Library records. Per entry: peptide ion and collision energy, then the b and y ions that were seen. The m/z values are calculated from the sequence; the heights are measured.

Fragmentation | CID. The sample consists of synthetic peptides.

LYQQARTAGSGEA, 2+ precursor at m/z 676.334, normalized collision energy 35
mz:276.119 ab:4 "y3"; mz:277.155 ab:4 "b2";
mz:363.151 ab:3 "y4"; mz:405.213 ab:6 "b3";
mz:420.173 ab:15 "y5"; mz:491.210 ab:6 "y6";
mz:495.262 ab:1 "b9^2"; mz:533.272 ab:4 "b4";
mz:538.260 ab:12 "y11^2"; mz:538.778 ab:13 "b10^2";
mz:567.289 ab:7 "b11^2"; mz:592.257 ab:9 "y7";
mz:604.309 ab:10 "b5"; mz:619.792 ab:6 "y12^2";
mz:631.810 ab:100 "b12^2"; mz:748.358 ab:19 "y8";
mz:760.410 ab:16 "b6"; mz:819.396 ab:16 "y9";
mz:861.458 ab:12 "b7"; mz:932.495 ab:44 "b8";
mz:947.454 ab:17 "y10"; mz:989.516 ab:18 "b9";
mz:1075.513 ab:10 "y11"; mz:1076.548 ab:20 "b10";
mz:1133.570 ab:7 "b11"

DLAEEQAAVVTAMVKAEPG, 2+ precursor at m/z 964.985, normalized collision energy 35
mz:501.267 ab:10 "y5"; mz:558.241 ab:1 "b5";
mz:600.335 ab:5 "y6"; mz:686.299 ab:2 "b6";
mz:731.376 ab:16 "y7"; mz:750.890 ab:2 "y15^2";
mz:757.336 ab:5 "b7"; mz:778.903 ab:4 "b15^2";
mz:802.413 ab:8 "y8"; mz:814.422 ab:24 "b16^2";
mz:815.411 ab:5 "y16^2"; mz:828.373 ab:8 "b8";
mz:850.930 ab:2 "y17^2"; mz:878.943 ab:100 "b17^2";
mz:903.460 ab:12 "y9"; mz:907.472 ab:6 "y18^2";
mz:927.442 ab:28 "b9"; mz:1002.529 ab:12 "y10";
mz:1026.510 ab:12 "b10"; mz:1101.597 ab:4 "y11";
mz:1127.558 ab:7 "b11"; mz:1172.634 ab:3 "y12";
mz:1198.595 ab:6 "b12"; mz:1243.672 ab:2 "y13";
mz:1329.635 ab:8 "b13"; mz:1371.730 ab:1 "y14";
mz:1428.704 ab:17 "b14"; mz:1556.799 ab:2 "b15";
mz:1627.836 ab:6 "b16"; mz:1756.879 ab:89 "b17"

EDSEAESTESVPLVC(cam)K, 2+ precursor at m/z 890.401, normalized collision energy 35
mz:307.143 ab:6 "y2"; mz:406.212 ab:6 "y3";
mz:519.296 ab:1 "y4"; mz:532.189 ab:2 "b5";
mz:616.349 ab:100 "y5"; mz:661.231 ab:5 "b6";
mz:715.417 ab:8 "y6"; mz:748.263 ab:3 "b7";
mz:768.367 ab:3 "y14^2"; mz:802.449 ab:18 "y7";
mz:849.311 ab:5 "b8"; mz:931.492 ab:12 "y8";
mz:978.353 ab:8 "b9"; mz:1032.539 ab:12 "y9";
mz:1065.385 ab:4 "b10"; mz:1119.571 ab:23 "y10";
mz:1164.454 ab:33 "b11"; mz:1248.614 ab:10 "y11";
mz:1319.651 ab:8 "y12"; mz:1374.591 ab:5 "b13";
mz:1473.659 ab:7 "b14"; mz:1633.690 ab:2 "b15"

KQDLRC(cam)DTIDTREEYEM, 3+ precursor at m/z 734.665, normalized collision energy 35
mz:279.101 ab:3 "y2"; mz:372.188 ab:9 "b3";
mz:428.679 ab:1 "y6^2"; mz:442.164 ab:3 "y3";
mz:458.719 ab:16 "b7^2"; mz:485.272 ab:2 "b4";
mz:509.243 ab:7 "b8^2"; mz:536.716 ab:2 "y8^2";
mz:565.785 ab:12 "b9^2"; mz:571.207 ab:3 "y4";
mz:593.258 ab:2 "y9^2"; mz:623.298 ab:25 "b10^2";
mz:641.373 ab:2 "b5"; mz:643.782 ab:7 "y10^2";
mz:673.822 ab:8 "b11^2"; mz:700.249 ab:4 "y5";
mz:701.296 ab:5 "y11^2"; mz:751.873 ab:5 "b12^2";
mz:816.394 ab:8 "b13^2"; mz:856.351 ab:4 "y6";
mz:859.361 ab:3 "y13^2"; mz:880.915 ab:31 "b14^2";
mz:916.431 ab:57 "b7"; mz:957.398 ab:34 "y7";
mz:962.447 ab:47 "b15^2"; mz:973.417 ab:34 "y15^2";
mz:1017.478 ab:4 "b8"; mz:1026.968 ab:100 "b16^2";
mz:1037.446 ab:75 "y16^2"; mz:1072.425 ab:15 "y8";
mz:1130.562 ab:1 "b9"; mz:1185.509 ab:3 "y9";
mz:1245.589 ab:5 "b10"; mz:1286.557 ab:13 "y10"

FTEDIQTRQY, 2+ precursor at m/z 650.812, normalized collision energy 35
mz:249.123 ab:11 "b2"; mz:310.140 ab:14 "y2";
mz:378.166 ab:5 "b3"; mz:466.241 ab:35 "y3";
mz:493.193 ab:20 "b4"; mz:496.246 ab:10 "b8^2";
mz:526.754 ab:11 "y8^2"; mz:560.275 ab:100 "b9^2";
mz:567.289 ab:51 "y4"; mz:577.278 ab:8 "y9^2";
mz:606.277 ab:31 "b5"; mz:695.347 ab:69 "y5";
mz:734.336 ab:17 "b6"; mz:808.431 ab:16 "y6";
mz:835.383 ab:11 "b7"; mz:923.458 ab:26 "y7";
mz:991.484 ab:53 "b8"; mz:1052.501 ab:27 "y8";
mz:1119.543 ab:7 "b9"; mz:1153.548 ab:2 "y9"